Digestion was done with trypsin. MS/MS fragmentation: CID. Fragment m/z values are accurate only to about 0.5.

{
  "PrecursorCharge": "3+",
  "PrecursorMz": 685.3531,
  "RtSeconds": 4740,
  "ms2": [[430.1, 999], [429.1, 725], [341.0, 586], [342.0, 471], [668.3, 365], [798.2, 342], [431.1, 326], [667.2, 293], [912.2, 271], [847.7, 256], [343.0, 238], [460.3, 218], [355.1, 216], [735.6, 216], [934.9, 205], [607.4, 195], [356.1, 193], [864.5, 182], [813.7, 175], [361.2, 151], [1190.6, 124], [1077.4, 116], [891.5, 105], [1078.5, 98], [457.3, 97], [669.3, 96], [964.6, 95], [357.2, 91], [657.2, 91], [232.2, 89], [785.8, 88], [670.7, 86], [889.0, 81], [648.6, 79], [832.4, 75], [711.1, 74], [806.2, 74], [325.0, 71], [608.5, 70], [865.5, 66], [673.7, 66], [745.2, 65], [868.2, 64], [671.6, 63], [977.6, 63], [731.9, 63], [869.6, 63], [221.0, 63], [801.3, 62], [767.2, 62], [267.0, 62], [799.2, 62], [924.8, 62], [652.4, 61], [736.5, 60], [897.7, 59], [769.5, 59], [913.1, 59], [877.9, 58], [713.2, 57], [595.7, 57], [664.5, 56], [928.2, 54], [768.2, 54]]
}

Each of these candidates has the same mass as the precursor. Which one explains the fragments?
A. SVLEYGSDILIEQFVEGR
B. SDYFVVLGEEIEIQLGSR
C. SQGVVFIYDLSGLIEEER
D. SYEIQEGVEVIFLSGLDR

The answer is A. Matched fragment ions of the b and y series: 15 for A, 2 for B, 2 for C and 1 for D.

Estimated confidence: 99%
Fragment matches: 429.1 [b(4)]; 798.2 [b(14)(2+)]; 912.2 [b(16)(2+)]; 847.7 [b(15)(2+)]; 460.3 [y(4)]; 735.6 [y(6)]; 934.9 [y(16)(2+)]; 607.4 [y(5)]; 864.5 [y(7)]; 813.7 [y(14)(2+)]; 361.2 [y(3)]; 1190.6 [b(11)]; 964.6 [b(9)]; 232.2 [y(2)]; 608.5 [y(5)+i]; 865.5 [y(7)+i]; 977.6 [y(8)]; 731.9 [y(13)(2+)]